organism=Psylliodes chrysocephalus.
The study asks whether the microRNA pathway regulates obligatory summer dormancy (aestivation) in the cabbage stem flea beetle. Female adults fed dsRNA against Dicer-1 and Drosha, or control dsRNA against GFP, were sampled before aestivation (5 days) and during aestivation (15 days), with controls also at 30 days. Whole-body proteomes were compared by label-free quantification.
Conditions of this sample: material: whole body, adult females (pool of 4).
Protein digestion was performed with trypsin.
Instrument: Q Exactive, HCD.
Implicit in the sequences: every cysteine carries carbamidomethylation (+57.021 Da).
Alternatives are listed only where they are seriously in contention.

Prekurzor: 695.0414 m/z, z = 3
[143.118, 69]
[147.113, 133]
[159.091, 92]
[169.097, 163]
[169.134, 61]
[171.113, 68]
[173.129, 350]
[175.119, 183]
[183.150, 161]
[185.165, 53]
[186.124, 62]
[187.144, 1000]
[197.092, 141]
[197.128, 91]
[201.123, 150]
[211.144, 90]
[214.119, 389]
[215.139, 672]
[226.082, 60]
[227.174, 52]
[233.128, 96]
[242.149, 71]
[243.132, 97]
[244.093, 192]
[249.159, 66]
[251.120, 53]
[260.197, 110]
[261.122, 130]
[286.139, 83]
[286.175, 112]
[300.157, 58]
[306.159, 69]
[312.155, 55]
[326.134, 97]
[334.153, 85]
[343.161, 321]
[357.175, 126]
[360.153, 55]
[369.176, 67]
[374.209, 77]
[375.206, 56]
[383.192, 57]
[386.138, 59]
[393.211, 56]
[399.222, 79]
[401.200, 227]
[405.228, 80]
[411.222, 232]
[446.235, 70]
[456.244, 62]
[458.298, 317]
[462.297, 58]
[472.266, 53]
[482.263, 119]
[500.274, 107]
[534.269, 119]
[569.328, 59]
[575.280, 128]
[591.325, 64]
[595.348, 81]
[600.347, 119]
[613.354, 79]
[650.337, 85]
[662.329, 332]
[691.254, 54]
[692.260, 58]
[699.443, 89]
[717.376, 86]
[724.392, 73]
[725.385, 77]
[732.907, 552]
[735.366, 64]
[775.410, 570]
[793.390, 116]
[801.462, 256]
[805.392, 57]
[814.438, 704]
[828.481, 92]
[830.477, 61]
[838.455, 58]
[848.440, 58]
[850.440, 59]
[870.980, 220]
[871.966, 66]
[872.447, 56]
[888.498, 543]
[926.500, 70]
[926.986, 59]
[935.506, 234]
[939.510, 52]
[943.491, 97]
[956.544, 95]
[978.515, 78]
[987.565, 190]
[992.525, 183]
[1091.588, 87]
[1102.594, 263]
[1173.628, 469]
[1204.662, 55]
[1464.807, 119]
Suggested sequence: VNEIYPYLLQELQPTLK, carrying a sodium ion in place of a proton (+21.982 Da) at an undetermined site [fairly confident, 90%]
From protein: Cytochrome c oxidase subunit 5A, mitochondrial (PSYICH_LOCUS12015, A0A9P0GJI6) | Position in protein: 110-126 | Precursor neutral mass: 2082.102 Da
Assignments: {"147.113": "y1+", "260.197": "y2+", "458.298": "y4+", "699.443": "y6+", "978.515": "y8+", "1464.807": "y12+", "732.907": "y12++", "814.438": "y13++", "870.980": "y14++", "935.506": "y15++", "214.119": "b2+", "343.161": "b3+", "456.244": "b4+", "569.328": "y5-NH3+", "724.392": "y12-NH3++", "926.500": "y15-H2O++", "926.986": "y15-NH3++", "197.092": "b2-NH3+", "326.134": "b3-NH3+", "186.124": "a2+", "357.175": "int. NEI", "374.209": "int. IYP"}